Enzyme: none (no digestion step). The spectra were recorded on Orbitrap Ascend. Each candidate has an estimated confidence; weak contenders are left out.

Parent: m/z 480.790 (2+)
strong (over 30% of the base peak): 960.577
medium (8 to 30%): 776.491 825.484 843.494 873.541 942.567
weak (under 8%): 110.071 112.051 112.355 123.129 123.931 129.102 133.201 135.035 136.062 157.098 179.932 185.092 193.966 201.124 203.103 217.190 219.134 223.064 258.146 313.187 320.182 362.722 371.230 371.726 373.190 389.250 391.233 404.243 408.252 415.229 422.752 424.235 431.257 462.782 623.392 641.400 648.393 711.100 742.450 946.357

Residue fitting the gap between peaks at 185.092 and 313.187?
Delta = 128.095; match: lysine (K) (residue mass 128.095).

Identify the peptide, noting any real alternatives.
SPKTKVTTV (99%)

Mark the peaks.
157.098 -> a2, 185.092 -> b2, 201.124 -> y2-H2O, 219.134 -> y2, 313.187 -> b3, 320.182 -> y3, 362.722 -> b7-H2O²⁺, 371.726 -> b7²⁺, 623.392 -> b6-H2O, 641.400 -> b6, 648.393 -> y6, 742.450 -> b7, 776.491 -> y7, 825.484 -> b8-H2O, 843.494 -> b8, 873.541 -> y8, 960.577 -> precursor

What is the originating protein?
KAT8 regulatory NSL complex subunit 3 (KANSL3, Q9P2N6), residues 540 to 548.